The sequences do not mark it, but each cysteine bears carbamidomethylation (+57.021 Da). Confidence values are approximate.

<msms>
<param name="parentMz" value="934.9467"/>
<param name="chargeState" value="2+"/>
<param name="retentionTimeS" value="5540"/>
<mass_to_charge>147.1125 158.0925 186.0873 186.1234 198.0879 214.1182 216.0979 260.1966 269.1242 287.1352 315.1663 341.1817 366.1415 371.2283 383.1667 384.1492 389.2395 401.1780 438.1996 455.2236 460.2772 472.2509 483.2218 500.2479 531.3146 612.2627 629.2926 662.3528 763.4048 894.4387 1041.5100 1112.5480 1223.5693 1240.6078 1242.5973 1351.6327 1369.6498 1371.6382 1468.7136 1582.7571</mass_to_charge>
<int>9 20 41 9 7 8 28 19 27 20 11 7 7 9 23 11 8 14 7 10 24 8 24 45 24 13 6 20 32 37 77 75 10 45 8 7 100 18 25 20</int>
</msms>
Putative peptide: NATNVEQAFMTMAAEIK
Probability correct: 0.99
Next best: none in contention
Elemental formula: C79H129N21O27S2
Precursor mass error: -1.1 ppm
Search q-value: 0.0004
Order not shown by the fragments: N1-A2
Marked peaks: 147.11 is y1, 260.20 is y2, 389.24 is y3, 460.28 is y4, 531.31 is y5, 662.35 is y6, 763.40 is y7, 894.44 is y8, 1041.51 is y9, 1112.55 is y10, 1240.61 is y11, 1369.65 is y12, 1468.71 is y13, 1582.76 is y14, 186.09 is b2, 287.14 is b3, 401.18 is b4, 500.25 is b5, 629.29 is b6, 371.23 is y3-18, 1223.57 is y11-17, 1351.63 is y12-18, 269.12 is b3-18, 383.17 is b4-18, 384.15 is b4-17, 483.22 is b5-17, 612.26 is b6-17, 158.09 is a2, 472.25 is a5, 186.12 is int NV-28, 198.09 is int TN-18, 214.12 is int NV, 216.10 is int TN, 315.17 is int TNV

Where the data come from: The study covers Homo sapiens and Mus musculus. Protein digestion was performed with trypsin. Tandem mass spectra were obtained on Q Exactive.